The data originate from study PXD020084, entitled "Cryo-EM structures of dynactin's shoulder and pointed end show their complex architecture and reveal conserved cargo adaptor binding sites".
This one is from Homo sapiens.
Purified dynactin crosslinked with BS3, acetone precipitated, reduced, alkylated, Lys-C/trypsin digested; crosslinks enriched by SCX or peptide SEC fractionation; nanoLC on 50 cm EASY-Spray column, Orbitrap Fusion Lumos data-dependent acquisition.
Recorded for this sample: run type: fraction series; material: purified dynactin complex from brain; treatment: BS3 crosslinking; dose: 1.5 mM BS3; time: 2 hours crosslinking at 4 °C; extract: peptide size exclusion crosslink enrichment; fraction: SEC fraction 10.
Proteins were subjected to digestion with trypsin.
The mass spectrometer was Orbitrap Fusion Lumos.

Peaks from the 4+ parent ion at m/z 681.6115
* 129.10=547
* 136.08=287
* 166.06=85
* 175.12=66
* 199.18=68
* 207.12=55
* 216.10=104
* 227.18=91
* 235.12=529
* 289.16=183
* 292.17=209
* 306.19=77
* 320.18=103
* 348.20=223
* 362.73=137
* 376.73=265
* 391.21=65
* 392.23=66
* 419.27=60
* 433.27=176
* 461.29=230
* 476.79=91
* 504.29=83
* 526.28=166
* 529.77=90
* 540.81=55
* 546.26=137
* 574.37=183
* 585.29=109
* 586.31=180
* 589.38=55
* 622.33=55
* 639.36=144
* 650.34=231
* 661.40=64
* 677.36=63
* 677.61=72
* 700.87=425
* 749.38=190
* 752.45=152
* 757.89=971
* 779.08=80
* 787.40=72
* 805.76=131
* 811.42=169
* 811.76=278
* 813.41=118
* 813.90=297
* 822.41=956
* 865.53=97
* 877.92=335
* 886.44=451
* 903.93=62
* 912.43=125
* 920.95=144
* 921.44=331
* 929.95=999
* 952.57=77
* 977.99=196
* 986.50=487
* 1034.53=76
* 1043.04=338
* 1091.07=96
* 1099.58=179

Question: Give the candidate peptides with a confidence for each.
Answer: YKPHILLSQENTQIRDLQQENR
Est. probability: 99%
Not ruled out: nothing close

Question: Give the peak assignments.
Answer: 136.08 immonium Y | 175.12 y1 | 199.18 int IL-CO | 207.12 int PH-CO | 216.10 int SQ | 227.18 int IL | 235.12 int PH | 289.16 y2 | 292.17 b2 | 320.18 b5^2 | 348.20 int PHI | 376.73 b6^2 | 391.21 y9^3 | 433.27 b7^2 | 461.29 int PHIL | 476.79 b8^2 | 526.28 b4 | 529.77 y8^2 | 540.81 b9^2 | 546.26 y4 | 574.37 int PHILL | 586.31 y9^2 | 622.33 b5-NH3 | 639.36 b5 | 650.34 y10^2 | 661.40 int PHILLS | 677.36 prec-NH3^4 | 677.61 prec-NH3^4 M+1 | 700.87 y11^2 | 749.38 y12-NH3^2 | 752.45 b6 | 757.89 y12^2 | 779.08 y19^3 | 787.40 y6 | 811.42 y20^3 | 811.76 y20^3 M+1 | 813.41 y13-H2O^2 | 813.90 y13-NH3^2 | 822.41 y13^2 | 865.53 b7 | 877.92 y14-NH3^2 | 886.44 y14^2 | 920.95 y15-H2O^2 | 921.44 y15-NH3^2 | 929.95 y15^2 | 952.57 b8 | 977.99 y16-NH3^2 | 986.50 y16^2 | 1034.53 y17-NH3^2 | 1043.04 y17^2 | 1091.07 y18-NH3^2 | 1099.58 y18^2